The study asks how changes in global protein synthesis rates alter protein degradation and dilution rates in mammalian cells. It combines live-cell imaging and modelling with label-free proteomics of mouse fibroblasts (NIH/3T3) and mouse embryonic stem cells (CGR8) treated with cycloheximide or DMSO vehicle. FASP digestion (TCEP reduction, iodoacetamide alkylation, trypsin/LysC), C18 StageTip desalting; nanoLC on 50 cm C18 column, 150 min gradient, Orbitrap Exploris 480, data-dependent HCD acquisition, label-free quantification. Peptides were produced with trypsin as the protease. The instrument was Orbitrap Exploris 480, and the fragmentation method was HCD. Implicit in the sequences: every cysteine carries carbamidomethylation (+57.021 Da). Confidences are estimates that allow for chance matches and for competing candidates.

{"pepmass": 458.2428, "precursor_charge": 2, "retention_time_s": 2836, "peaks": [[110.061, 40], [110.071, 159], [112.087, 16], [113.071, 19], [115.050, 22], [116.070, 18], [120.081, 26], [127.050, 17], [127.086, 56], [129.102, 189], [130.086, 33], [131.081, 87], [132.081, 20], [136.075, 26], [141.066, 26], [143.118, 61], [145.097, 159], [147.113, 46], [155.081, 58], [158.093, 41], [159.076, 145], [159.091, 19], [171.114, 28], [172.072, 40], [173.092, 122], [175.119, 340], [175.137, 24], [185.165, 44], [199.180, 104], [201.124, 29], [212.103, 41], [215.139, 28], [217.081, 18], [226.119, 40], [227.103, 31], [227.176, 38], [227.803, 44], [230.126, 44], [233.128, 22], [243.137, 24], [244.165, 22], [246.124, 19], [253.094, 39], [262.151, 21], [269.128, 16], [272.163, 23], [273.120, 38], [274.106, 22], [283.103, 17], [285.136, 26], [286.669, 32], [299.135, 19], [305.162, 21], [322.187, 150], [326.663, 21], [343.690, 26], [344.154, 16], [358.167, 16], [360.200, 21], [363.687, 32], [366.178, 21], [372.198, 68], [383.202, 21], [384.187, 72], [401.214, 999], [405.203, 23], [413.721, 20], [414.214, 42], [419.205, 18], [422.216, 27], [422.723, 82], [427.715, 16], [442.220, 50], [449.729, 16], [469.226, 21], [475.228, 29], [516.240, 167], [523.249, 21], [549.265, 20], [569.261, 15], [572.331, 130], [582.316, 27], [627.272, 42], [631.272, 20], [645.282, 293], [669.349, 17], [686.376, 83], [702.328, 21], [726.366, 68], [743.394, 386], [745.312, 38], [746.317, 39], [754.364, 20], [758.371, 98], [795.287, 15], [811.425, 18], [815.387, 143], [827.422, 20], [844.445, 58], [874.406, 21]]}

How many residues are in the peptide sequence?
8 amino acid residues.

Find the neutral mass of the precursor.
914.471 Da, found by subtracting 1.00728 from the m/z and multiplying the difference by 2.

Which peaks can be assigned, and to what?
  175.119 y1
  322.187 y2
  572.331 y4
  286.669 y4++
  686.376 y5
  343.690 y5++
  743.394 y6
  372.198 y6++
  844.445 y7
  422.723 y7++
  173.092 b2
  344.154 b4
  158.093 y1-NH3
  305.162 y2-NH3
  442.220 y3-NH3
  669.349 y5-NH3
  726.366 y6-NH3
  363.687 y6-NH3++
  827.422 y7-NH3
  413.721 y7-H2O++
  414.214 y7-NH3++
  155.081 b2-H2O
  212.103 b3-H2O
  145.097 a2
  449.729 p-NH3++
  273.120 internal-TGN
  422.216 internal-GNLH
  110.071 imm. H
  112.087 imm. R-NH3
  120.081 imm. F

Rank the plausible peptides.
ATGNLHFR
P(correct): 99%
Probably co-isolated: ILVGNKNDDPER, 3+, precursor 457.24. Ions: b2 227.176, y3 401.214, y4 516.240, y5 631.272, y6 745.312